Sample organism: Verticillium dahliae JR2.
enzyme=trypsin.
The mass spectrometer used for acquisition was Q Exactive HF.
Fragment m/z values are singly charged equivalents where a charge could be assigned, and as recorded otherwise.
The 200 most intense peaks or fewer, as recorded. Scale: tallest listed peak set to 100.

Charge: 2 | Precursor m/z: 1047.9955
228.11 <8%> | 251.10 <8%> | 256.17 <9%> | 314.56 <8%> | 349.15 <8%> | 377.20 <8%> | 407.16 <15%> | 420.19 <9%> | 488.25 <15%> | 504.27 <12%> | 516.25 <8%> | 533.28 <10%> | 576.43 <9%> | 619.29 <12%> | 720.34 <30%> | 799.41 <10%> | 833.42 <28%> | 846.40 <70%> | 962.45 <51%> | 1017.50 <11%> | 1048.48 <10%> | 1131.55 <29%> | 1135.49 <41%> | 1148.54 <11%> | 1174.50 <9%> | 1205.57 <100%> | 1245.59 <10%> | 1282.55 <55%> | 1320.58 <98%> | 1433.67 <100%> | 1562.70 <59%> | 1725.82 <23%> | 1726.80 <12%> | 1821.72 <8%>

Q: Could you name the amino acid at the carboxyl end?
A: Lysine, symbol K.

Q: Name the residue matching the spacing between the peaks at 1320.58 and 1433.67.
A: That is a gap of 113.09, so it matches leucine or isoleucine (L/I) (residue mass 113.08).

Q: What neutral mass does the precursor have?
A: With 1.00728 as the proton mass, (m/z − 1.00728) × 2 = 2093.976 Da.

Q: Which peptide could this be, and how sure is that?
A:
1) IAANYELDGWELTDDEIK | 99%

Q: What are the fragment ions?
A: 256.17: b3 | 349.15: internal ANY | 407.16: internal NYE | 420.19: internal AANY | 504.27: y4 | 516.25: b5-NH3 | 533.28: b5 | 619.29: y5 | 720.34: y6 | 833.42: y7 | 962.45: y8 | 1148.54: y9 | 1205.57: y10 | 1320.58: y11 | 1433.67: y12 | 1562.70: y13 | 1725.82: y14

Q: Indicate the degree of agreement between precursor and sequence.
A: The theoretical m/z is 1047.9969, which gives an error of -1.4 ppm.